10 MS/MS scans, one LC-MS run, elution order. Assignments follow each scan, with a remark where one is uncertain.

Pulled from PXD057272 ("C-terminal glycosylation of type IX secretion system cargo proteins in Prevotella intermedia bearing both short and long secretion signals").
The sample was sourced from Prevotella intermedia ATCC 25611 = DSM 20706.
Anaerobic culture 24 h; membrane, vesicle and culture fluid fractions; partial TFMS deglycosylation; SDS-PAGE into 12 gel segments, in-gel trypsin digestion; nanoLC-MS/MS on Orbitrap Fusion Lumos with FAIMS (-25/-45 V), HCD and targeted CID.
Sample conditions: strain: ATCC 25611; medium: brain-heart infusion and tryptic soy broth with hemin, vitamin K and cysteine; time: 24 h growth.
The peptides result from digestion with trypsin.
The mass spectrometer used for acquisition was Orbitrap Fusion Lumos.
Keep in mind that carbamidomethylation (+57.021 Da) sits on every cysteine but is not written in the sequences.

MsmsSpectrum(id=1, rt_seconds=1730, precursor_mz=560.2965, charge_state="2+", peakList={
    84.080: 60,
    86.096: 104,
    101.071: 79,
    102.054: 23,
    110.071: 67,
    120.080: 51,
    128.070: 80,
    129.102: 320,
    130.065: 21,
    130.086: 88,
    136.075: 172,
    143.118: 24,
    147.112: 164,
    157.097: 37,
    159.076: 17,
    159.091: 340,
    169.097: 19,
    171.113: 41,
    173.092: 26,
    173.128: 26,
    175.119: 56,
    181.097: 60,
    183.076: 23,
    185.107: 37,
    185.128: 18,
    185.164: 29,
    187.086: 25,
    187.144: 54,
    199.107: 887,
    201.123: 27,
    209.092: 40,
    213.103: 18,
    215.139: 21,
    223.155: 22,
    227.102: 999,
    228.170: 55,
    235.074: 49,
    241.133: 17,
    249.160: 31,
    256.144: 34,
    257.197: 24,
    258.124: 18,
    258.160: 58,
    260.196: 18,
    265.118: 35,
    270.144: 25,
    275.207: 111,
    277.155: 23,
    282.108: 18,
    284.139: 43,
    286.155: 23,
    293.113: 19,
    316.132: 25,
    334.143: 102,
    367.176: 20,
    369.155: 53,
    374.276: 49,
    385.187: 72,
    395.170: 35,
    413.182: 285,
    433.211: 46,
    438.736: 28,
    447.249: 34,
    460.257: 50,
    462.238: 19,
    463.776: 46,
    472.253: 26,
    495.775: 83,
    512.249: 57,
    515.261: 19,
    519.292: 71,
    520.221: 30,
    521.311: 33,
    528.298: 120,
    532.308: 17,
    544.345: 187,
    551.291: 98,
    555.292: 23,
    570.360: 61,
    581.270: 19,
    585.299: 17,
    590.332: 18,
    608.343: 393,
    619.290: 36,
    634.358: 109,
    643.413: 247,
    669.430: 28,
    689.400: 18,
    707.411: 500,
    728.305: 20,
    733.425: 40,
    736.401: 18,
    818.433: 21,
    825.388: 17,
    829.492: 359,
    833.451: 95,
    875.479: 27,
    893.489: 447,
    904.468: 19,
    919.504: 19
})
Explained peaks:
147.112	y1
275.207	y2
374.276	y3
521.311	y4
608.343	y5
707.411	y6
893.489	y7
447.249	y7^2
227.102	b2
413.182	b3
512.249	b4
129.102	y1-H2O
130.086	y1-NH3
257.197	y2-H2O
544.345	y5-CH4SO
590.332	y5-H2O
643.413	y6-CH4SO
689.400	y6-H2O
829.492	y7-CH4SO
875.479	y7-H2O
438.736	y7-NH3^2
209.092	b2-H2O
395.170	b3-H2O
581.270	b5-H2O
728.305	b6-H2O
128.070	a1
199.107	a2
385.187	a3
528.298	p-CH4SO^2
551.291	p-H2O^2
228.170	int VK
235.074	int SM[Oxidation]
258.124	int AW
258.160	int WV-CO
286.155	int WV
316.132	int VSM[Oxidation]-H2O
334.143	int VSM[Oxidation]
433.211	int VSM[Oxidation]V
462.238	int SM[Oxidation]VK
520.221	int WVSM[Oxidation]
84.080	Imm-K-NH3
102.054	Imm-E
159.091	Imm-W
Assignment: [Delta:H(2)C(2)]-EAWVSM[Oxidation]VKK
Confidence: 70%
Not ruled out: something else, 30%

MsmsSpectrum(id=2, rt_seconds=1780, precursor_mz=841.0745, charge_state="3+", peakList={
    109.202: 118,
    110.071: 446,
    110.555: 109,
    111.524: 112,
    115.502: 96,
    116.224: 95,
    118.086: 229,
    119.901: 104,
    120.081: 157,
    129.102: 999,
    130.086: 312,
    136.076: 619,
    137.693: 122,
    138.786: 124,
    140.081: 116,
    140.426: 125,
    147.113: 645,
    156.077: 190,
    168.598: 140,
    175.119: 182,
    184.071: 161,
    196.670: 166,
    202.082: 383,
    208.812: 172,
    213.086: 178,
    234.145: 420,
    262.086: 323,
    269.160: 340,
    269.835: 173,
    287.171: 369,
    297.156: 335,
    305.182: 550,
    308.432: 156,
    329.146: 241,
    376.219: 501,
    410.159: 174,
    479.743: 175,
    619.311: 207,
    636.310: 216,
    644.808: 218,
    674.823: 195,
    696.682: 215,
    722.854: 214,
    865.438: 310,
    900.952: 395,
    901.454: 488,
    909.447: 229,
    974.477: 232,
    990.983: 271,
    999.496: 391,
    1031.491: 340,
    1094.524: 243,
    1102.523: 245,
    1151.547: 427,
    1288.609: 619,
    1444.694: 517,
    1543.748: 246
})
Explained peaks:
147.113	y1
234.145	y2
305.182	y3
376.219	y4
909.447	y9
1094.524	y11
1151.547	y12
1288.609	y13
644.808	y13^2
1444.694	y15
722.854	y15^2
1543.748	y16
865.438	y18^2
900.952	y19^2
974.477	y20^2
1031.491	y21^2
990.983	b21^2
129.102	y1-H2O
130.086	y1-NH3
287.171	y3-H2O
999.496	y21-CH4SO^2
262.086	int NM[Oxidation]
110.071	Imm-H
136.076	Imm-Y
901.454	y19^2 iso1
Assignment: SGSIINM[Oxidation]ASVVGVHGNAGQANYAASK selected as M+2
Confidence: 45%
Not ruled out: SGSIIN[Deamidated]M[Oxidation]ASVVGVHGNAGQANYAASK selected as M+1, 40%

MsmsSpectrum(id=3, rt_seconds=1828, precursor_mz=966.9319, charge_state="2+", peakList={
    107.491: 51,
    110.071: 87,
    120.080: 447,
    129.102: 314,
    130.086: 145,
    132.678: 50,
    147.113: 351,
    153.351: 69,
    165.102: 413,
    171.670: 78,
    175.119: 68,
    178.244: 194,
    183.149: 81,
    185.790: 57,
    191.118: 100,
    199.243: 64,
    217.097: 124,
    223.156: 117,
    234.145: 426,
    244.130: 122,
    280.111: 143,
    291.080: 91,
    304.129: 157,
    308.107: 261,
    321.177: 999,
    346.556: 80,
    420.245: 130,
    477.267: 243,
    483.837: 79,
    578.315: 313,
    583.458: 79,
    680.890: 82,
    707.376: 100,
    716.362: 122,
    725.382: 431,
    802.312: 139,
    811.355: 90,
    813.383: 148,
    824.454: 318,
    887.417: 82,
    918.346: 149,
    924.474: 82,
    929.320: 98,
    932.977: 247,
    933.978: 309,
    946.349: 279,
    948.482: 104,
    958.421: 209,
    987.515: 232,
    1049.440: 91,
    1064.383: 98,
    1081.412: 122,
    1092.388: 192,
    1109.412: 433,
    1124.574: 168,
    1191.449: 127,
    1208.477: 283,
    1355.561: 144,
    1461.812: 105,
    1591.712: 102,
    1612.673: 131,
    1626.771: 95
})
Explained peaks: no assignments
Assignment: unassigned

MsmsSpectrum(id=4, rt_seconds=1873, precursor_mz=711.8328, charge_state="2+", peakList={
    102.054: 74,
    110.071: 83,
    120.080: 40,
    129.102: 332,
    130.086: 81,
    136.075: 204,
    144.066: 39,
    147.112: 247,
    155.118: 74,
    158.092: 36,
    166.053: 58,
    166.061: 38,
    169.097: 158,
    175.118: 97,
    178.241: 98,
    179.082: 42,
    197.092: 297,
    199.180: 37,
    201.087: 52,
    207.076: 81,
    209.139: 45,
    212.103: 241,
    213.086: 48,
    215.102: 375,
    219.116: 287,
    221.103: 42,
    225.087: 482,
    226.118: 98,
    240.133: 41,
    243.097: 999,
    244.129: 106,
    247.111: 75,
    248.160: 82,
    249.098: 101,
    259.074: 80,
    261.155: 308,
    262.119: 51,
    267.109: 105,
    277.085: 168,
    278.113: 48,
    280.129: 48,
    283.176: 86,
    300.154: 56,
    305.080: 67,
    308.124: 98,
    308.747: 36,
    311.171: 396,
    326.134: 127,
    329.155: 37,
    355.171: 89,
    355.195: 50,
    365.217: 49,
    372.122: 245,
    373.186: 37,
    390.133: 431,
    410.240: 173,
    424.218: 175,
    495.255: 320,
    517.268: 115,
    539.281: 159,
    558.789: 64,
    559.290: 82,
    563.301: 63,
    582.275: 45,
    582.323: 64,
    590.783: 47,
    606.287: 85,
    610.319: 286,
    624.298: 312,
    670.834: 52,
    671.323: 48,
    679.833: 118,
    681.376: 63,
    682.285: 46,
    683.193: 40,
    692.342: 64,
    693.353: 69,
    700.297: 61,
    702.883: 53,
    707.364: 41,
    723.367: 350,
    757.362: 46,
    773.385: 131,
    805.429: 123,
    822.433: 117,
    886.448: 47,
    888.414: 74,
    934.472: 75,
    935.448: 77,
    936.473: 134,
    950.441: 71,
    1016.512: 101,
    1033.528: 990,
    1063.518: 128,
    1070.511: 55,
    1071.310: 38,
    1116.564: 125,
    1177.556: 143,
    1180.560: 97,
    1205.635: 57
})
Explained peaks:
147.112	y1
261.155	y2
424.218	y3
495.255	y4
624.298	y5
723.367	y6
822.433	y7
936.473	y8
1033.528	y9
517.268	y9^2
1180.560	y10
590.783	y10^2
243.097	b2
390.133	b3
700.297	b6
129.102	y1-H2O
130.086	y1-NH3
244.129	y2-NH3
606.287	y5-H2O
1016.512	y9-NH3
1116.564	y10-CH4SO
558.789	y10-CH4SO^2
582.275	y10-NH3^2
225.087	b2-H2O
326.134	b3-CH4SO
372.122	b3-H2O
682.285	b6-H2O
935.448	b9-CH4SO
215.102	a2
679.833	p-CH4SO^2
201.087	int EA
212.103	int PN
259.074	int EM[Oxidation]-H2O
277.085	int EM[Oxidation]
278.113	int YN
300.154	int VEA
311.171	int PNV
410.240	int PNVV
539.281	int PNVVE
610.319	int PNVVEA
102.054	Imm-E
136.075	Imm-Y
559.290	y10-CH4SO^2 iso1
Assignment: [Acetyl]-AEM[Oxidation]PNVVEAYNK
Confidence: 70%
Not ruled out: something else, 30%

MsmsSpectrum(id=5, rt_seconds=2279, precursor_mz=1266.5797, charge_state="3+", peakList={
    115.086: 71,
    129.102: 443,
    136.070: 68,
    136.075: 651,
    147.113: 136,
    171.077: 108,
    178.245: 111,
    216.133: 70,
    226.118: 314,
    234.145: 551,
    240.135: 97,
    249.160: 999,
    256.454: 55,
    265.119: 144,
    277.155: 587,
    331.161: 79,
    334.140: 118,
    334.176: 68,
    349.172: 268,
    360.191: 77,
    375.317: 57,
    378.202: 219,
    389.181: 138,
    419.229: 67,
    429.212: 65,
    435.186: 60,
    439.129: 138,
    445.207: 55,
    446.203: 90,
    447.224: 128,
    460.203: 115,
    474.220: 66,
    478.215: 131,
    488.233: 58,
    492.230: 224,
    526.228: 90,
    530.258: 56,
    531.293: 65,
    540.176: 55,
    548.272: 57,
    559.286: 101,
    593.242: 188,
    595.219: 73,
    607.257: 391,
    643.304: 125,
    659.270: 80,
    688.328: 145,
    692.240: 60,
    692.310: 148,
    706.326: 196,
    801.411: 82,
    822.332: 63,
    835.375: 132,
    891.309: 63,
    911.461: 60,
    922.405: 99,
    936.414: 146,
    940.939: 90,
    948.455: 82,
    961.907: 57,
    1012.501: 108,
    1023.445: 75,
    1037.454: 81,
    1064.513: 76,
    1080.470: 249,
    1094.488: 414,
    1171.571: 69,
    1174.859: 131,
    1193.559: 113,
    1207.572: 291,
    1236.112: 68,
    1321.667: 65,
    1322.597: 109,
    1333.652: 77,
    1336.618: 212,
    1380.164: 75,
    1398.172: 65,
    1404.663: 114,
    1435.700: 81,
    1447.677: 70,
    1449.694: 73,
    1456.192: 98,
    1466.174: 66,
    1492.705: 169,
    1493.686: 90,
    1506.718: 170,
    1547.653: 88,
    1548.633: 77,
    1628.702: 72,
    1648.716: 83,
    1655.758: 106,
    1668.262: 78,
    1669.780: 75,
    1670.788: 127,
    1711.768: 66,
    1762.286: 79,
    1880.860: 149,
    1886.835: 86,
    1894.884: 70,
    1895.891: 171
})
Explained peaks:
147.113	y1
234.145	y2
349.172	y3
492.230	y4
607.257	y5
706.326	y6
835.375	y7
936.414	y8
1037.454	y9
1094.488	y10
1207.572	y11
1336.618	y12
1449.694	y13
1506.718	y14
1669.780	y15
1894.884	y17
277.155	b2
378.202	b3
129.102	y1-H2O
216.133	y2-H2O
331.161	y3-H2O
474.220	y4-H2O
460.203	y8-NH3^2
360.191	b3-H2O
447.224	b4-H2O
548.272	b5-H2O
1628.702	b14-H2O
249.160	a2
226.118	int PQ
265.119	int YT
334.176	int YGL
389.181	int PQY
429.212	int ENGK
439.129	int CYD
446.203	int PQYG
540.176	int TCYD
559.286	int PQYGL
688.328	int PQYGLE
136.075	Imm-Y
1670.788	y15 iso1
Assignment: IYTSTCYDENGKDVEKPQYGLELGTTEVDE[Methyl]DSK
Confidence: 45%
Not ruled out: IYTSTCYDENGKDVEKPQYGLELGTTE[Methyl]VDEDSK, 35%; IYTSTCYDENGKDVEKPQYGLELGTTEVD[Methyl]EDSK, 10%; something else, 10%

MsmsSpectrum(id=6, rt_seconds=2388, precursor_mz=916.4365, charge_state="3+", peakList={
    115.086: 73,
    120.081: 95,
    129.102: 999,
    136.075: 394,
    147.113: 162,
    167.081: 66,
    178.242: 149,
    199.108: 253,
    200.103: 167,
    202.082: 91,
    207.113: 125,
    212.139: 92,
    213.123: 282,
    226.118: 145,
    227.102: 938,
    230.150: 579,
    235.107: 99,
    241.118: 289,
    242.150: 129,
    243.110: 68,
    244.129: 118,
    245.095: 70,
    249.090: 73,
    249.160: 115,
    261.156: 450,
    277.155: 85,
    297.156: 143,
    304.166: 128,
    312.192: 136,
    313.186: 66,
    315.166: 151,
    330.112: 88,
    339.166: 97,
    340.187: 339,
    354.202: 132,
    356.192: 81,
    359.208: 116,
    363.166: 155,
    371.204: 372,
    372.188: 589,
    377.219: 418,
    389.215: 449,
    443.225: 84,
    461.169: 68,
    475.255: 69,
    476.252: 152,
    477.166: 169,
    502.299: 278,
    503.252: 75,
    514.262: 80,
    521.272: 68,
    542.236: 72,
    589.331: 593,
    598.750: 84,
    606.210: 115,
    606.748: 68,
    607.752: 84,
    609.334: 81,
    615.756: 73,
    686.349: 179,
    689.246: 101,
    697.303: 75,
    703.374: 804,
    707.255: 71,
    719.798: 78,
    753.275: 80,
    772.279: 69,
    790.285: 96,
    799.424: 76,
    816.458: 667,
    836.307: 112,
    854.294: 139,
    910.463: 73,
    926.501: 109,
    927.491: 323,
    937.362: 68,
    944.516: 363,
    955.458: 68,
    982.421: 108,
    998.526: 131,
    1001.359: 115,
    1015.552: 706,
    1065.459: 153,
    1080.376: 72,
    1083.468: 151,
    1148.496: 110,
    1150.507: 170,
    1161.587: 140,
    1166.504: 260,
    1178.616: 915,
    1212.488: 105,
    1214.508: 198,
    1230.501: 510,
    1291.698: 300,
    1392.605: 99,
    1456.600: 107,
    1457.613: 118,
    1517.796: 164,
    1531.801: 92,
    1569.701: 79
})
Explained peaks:
147.113	y1
261.156	y2
389.215	y3
502.299	y4
589.331	y5
703.374	y6
816.458	y7
944.516	y8
1015.552	y9
1178.616	y10
1291.698	y11
1517.796	y13
230.150	b2
377.219	b3
982.421	b8
1083.468	b9
542.236	b9^2
1230.501	b10
615.756	b10^2
1456.600	b12
129.102	y1-H2O
244.129	y2-NH3
371.204	y3-H2O
372.188	y3-NH3
686.349	y6-NH3
799.424	y7-NH3
926.501	y8-H2O
927.491	y8-NH3
998.526	y9-NH3
1161.587	y10-NH3
212.139	b2-H2O
213.123	b2-NH3
359.208	b3-H2O
1065.459	b9-H2O
1166.504	b10-CH4SO
1212.488	b10-H2O
606.748	b10-H2O^2
1392.605	b12-CH4SO
719.798	b12-H2O^2
199.108	int PE-CO
200.103	int AQ
202.082	int NS
207.113	int YA-CO
227.102	int PE
235.107	int YA
242.150	int QL
243.110	int QN
245.095	int M[Oxidation]P
249.090	int TM[Oxidation]
249.160	int IY-CO
277.155	int IY
297.156	int LNS-H2O
313.186	int AQL
315.166	int LNS
340.187	int PEI
356.192	int QLN
363.166	int YAQ
443.225	int QLNS
476.252	int IYAQ
477.166	int PSM[Dioxidation]E
503.252	int PEIY
606.210	int PSM[Dioxidation]EE
707.255	int PSM[Dioxidation]EET
120.081	Imm-F
136.075	Imm-Y
1457.613	b12 iso1
Assignment: TKFPSM[Dioxidation]EETM[Oxidation]PEIYAQLNSIQNK
Confidence: 85%
Not ruled out: something else, 15%
Mass error: +1.7 ppm; Intensity explained: 82%

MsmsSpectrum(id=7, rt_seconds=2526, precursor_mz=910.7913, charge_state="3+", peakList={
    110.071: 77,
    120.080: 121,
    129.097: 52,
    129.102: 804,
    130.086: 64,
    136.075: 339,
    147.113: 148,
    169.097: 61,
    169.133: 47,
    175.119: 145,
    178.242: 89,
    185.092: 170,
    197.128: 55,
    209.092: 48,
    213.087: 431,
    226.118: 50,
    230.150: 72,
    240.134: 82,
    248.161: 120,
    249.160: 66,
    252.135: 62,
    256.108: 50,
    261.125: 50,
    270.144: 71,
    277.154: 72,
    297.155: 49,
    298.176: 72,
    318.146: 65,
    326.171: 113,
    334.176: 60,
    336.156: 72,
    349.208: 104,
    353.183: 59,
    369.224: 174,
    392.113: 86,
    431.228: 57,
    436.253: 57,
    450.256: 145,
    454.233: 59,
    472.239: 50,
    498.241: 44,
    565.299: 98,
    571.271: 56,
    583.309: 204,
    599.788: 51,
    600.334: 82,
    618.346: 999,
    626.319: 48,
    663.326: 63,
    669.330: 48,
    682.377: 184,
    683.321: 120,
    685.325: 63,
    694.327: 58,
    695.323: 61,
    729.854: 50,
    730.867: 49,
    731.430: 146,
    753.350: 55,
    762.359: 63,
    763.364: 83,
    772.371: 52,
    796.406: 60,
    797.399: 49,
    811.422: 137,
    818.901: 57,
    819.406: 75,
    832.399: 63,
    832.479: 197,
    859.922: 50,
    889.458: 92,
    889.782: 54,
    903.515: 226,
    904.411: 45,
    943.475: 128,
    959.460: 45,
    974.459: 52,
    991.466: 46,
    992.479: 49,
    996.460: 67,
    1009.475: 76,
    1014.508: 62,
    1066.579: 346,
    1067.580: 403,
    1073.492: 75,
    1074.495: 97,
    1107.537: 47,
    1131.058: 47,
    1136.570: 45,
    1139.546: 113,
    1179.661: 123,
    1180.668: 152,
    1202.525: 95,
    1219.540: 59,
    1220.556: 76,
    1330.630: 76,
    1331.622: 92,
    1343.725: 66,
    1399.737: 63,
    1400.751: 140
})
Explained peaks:
147.113	y1
248.161	y2
349.208	y3
450.256	y4
618.346	y6
731.430	y7
832.479	y8
903.515	y9
1066.579	y10
1179.661	y11
1399.737	y13
959.460	b8
1331.622	b11
129.102	y1-H2O
130.086	y1-NH3
230.150	y2-H2O
600.334	y6-H2O
943.475	y17-NH3^2
454.233	b4-NH3
991.466	b17-H2O^2
252.135	int PAT-H2O
270.144	int PAT
318.146	int YAT-H2O
334.176	int GYI
336.156	int YAT
472.239	int PATTT
136.075	Imm-Y
1067.580	y10 iso1
1180.668	y11 iso1
Assignment: EGLK[Carbamyl]EVEMDEKGYIYATLPATTTK
Confidence: 45%
Not ruled out: [Carbamyl]-EGLKEVEMDEKGYIYATLPATTTK, 25%; EGLKEVEMDEK[Carbamyl]GYIYATLPATTTK, 10%; something else, 20%

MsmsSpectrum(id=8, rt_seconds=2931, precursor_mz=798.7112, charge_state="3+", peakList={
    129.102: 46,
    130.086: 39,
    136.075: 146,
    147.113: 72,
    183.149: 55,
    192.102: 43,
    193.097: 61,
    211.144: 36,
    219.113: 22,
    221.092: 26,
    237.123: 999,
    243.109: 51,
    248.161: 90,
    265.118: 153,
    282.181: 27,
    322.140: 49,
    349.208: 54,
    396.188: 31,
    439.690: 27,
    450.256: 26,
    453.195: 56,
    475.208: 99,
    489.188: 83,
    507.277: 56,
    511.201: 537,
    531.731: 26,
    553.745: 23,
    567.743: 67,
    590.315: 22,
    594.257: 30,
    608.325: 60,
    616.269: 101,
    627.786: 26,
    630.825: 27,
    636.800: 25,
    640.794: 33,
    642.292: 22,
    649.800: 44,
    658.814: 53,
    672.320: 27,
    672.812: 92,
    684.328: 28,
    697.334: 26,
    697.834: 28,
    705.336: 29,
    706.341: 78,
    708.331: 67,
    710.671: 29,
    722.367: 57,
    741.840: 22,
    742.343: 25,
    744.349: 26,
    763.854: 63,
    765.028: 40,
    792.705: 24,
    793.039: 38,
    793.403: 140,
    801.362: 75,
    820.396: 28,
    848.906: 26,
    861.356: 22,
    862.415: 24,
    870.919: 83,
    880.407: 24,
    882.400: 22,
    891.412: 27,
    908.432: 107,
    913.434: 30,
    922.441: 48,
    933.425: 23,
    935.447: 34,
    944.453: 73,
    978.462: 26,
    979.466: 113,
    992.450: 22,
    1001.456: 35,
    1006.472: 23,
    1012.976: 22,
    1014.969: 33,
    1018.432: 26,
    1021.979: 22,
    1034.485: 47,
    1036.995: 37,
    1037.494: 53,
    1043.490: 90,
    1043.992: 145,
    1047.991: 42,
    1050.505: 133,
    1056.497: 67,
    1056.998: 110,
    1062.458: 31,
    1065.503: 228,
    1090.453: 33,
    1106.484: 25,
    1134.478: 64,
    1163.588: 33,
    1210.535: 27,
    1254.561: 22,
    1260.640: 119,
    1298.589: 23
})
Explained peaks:
147.113	y1
248.161	y2
349.208	y3
450.256	y4
507.277	y5
608.325	y6
722.367	y7
793.403	y8
908.432	y9
979.466	y10
1050.505	y11
1163.588	y12
1260.640	y13
630.825	y13^2
763.854	y15^2
820.396	y16^2
870.919	y17^2
944.453	y18^2
1036.995	y20^2
1065.503	y21^2
710.671	y21^3
765.028	y22^3
265.118	b2
322.140	b3
1134.478	b10
129.102	y1-H2O
130.086	y1-NH3
590.315	y6-H2O
705.336	y7-NH3
891.412	y9-NH3
862.415	y17-NH3^2
935.447	y18-H2O^2
1056.497	y21-H2O^2
1056.998	y21-NH3^2
237.123	a2
1106.484	a10
792.705	p-H2O^3
793.039	p-NH3^3
183.149	int LP-CO
193.097	int YG-CO
211.144	int LP
221.092	int YG
243.109	int GGQ
282.181	int PLA
136.075	Imm-Y
1037.494	y20^2 iso1
Assignment: TYGGQFTIDLPLAADANTGTTTK, carrying a potassium ion in place of a proton (+37.956 Da) at an undetermined site
Confidence: 90%
Not ruled out: none close

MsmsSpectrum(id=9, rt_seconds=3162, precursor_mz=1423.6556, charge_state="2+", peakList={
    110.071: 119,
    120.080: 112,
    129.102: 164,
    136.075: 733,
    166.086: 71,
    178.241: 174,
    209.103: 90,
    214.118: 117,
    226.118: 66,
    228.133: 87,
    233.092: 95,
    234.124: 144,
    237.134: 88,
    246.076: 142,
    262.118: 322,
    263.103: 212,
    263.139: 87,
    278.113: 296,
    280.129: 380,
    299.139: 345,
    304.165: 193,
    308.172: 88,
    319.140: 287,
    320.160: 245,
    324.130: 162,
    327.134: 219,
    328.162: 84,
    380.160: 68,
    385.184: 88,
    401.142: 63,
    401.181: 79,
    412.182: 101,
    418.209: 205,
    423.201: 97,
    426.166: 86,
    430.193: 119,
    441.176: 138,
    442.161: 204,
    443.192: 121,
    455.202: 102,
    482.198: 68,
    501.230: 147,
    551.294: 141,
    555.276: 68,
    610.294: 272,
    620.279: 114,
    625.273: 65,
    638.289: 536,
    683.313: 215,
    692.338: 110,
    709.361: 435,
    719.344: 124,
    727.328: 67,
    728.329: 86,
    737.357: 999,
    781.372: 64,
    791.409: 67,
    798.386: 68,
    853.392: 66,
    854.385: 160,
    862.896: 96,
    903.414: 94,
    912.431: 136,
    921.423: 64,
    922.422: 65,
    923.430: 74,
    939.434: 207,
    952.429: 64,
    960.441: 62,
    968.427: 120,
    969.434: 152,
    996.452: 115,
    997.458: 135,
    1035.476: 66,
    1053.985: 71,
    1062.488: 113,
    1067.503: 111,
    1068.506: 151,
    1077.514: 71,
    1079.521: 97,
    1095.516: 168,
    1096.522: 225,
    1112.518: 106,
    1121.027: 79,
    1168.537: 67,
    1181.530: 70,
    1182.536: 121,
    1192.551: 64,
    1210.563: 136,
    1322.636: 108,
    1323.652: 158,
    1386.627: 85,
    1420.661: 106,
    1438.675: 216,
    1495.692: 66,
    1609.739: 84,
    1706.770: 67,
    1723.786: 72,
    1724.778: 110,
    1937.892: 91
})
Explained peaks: no assignments
Assignment: unidentified

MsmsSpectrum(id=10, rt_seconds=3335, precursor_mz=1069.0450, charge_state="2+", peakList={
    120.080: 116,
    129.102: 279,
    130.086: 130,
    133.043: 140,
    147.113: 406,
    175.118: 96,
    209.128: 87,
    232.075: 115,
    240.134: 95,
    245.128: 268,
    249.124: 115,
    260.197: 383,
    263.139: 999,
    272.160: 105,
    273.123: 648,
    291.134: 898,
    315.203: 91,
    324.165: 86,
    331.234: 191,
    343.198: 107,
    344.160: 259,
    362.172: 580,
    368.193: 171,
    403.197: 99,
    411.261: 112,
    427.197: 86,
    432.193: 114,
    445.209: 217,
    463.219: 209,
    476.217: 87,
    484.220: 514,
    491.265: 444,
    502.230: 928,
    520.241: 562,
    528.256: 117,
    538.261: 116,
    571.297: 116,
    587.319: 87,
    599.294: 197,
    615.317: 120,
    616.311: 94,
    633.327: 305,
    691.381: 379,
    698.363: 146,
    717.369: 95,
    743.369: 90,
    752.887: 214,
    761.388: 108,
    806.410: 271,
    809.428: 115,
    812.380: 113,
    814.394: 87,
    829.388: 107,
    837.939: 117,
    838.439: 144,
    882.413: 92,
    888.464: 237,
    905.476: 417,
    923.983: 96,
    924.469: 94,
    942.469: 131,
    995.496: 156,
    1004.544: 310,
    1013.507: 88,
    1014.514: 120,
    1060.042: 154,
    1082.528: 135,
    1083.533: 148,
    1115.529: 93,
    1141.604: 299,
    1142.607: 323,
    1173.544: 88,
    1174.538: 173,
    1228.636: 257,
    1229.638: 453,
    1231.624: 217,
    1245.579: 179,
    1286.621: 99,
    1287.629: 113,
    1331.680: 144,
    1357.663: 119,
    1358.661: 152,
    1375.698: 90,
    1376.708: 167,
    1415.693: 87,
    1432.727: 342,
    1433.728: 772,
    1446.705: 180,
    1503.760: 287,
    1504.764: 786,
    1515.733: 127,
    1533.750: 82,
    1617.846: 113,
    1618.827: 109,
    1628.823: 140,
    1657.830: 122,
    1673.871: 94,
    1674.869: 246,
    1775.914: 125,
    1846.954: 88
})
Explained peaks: no assignments
Assignment: none found